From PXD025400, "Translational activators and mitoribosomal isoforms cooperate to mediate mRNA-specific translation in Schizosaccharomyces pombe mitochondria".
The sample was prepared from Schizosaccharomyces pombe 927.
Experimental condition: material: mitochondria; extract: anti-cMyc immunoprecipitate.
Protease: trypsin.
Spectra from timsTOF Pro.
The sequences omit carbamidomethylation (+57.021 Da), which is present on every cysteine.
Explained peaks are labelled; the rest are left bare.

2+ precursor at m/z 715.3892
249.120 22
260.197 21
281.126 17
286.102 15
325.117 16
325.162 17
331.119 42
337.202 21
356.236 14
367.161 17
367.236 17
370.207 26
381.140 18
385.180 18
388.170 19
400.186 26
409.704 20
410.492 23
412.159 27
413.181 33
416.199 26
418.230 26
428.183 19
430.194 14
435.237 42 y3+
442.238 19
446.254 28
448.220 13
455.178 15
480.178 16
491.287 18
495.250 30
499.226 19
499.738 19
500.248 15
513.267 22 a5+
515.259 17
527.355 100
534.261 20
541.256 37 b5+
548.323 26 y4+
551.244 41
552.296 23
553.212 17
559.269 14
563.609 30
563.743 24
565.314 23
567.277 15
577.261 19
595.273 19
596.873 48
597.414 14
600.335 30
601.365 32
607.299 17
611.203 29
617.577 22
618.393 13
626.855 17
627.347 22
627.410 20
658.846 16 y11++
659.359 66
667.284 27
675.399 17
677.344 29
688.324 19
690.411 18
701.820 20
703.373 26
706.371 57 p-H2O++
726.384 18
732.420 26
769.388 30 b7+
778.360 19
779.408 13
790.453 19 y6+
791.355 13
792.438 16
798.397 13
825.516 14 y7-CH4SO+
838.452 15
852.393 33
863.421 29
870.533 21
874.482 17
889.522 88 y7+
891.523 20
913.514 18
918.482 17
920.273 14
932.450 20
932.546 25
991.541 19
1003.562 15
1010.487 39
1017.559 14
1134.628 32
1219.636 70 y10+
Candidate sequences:
- IPSNEVELLIM[Oxidation]R: 0.99
Mass error: -0.6 ppm
Cleavages seen: 7 of 11
Source protein: Probable 26S proteasome regulatory subunit rpn9 (rpn9, Q9US13)
Position in protein: 307-318
Taxon: Schizosaccharomyces pombe
Measured neutral mass: 1428.764 Da